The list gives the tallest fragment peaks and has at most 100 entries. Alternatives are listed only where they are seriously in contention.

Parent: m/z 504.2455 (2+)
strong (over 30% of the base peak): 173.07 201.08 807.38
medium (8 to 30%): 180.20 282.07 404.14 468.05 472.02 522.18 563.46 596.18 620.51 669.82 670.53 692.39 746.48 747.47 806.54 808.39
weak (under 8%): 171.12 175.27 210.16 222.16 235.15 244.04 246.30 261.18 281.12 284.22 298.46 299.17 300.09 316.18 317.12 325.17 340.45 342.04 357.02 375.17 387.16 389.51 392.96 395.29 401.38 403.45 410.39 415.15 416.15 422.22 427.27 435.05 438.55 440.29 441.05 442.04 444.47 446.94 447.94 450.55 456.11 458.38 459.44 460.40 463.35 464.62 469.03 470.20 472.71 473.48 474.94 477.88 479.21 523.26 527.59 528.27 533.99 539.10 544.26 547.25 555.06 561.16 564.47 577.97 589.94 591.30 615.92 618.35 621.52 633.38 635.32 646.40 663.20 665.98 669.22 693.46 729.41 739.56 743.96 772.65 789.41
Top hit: TVDGLM(ox)Q(deam)AR - confident, 98%
Modifications: oxidation on M6 and deamidation on Q7
Molecular formula: C40H70N12O16S
Theoretical neutral mass: 1006.4753 Da
Error: +1.1 ppm
Explained intensity: 38%
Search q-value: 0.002
From protein: Tim44-like domain-containing protein (MXAN_3756, Q1D5Y5)
Precursor neutral mass: 1006.476 Da
Order taken from the database: T1-V2, Q7-R9
Ion assignments:
m/z 375.17: y_3+
m/z 522.18: y_4+
m/z 635.32: y_5+
m/z 692.39: y_6+
m/z 807.38: y_7+
m/z 404.14: y_7++
m/z 201.08: b_2+
m/z 316.18: b_3+
m/z 633.38: b_6+
m/z 173.07: a_2+
m/z 523.26: y_4+ M+1
m/z 693.46: y_6+ M+1
m/z 808.39: y_7+ M+1

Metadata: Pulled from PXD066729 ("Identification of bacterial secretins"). The study identifies the proteins forming slime-secreting nozzle structures in gliding myxobacteria and cyanobacteria. Nozzle-enriched fractions from cell envelopes of Myxococcus xanthus and several filamentous cyanobacteria were purified by density gradients and analysed by mass spectrometry to identify PilQ/GspD family secretins. Conditions of this sample: organism: Microcoleus autumnalis (Phormidium autumnale); material: cell envelope. Proteolysis: trypsin. MS/MS on LTQ Orbitrap Elite, fragmentation by CID. Expect fragment mass errors of up to 0.5 m/z.